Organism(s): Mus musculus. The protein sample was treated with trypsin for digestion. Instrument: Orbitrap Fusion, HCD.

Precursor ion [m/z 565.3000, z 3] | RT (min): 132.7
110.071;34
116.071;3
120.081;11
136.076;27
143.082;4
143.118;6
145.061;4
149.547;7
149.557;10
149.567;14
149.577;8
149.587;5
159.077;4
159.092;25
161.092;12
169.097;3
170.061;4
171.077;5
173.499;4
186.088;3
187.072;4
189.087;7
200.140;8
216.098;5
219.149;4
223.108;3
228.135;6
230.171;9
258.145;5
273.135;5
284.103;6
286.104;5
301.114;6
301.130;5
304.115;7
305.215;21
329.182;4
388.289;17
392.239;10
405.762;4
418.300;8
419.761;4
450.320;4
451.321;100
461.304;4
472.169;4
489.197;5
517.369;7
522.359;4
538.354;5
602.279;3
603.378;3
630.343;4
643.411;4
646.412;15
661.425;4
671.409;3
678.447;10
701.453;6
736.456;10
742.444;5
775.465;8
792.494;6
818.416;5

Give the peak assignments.
159.09 -> W immonium | 161.09 -> a2 | 171.08 -> b2-H2O | 189.09 -> b2 | 286.10 -> b3-H2O | 301.11 -> int. DAN | 304.12 -> b3 | 305.22 -> cleaved tag | 451.32 -> y1 | 472.17 -> b5-NH3 | 489.20 -> b5 | 602.28 -> b6 | 661.43 -> y3-NH3 | 678.45 -> y3 | 775.47 -> y4-NH3 | 792.49 -> y4

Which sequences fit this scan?
TSDANINWNNLK(tmtpro)
Assignment confidence: 0.99
Also possible: none

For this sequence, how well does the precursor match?
A theoretical m/z of 565.2991 puts the error at +1.5 ppm.

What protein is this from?
Serotransferrin (TF, Q29443, Bos taurus), residues 457 to 468.

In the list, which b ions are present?
b2, b3, b5 and b6.

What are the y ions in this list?
y1, y3 and y4.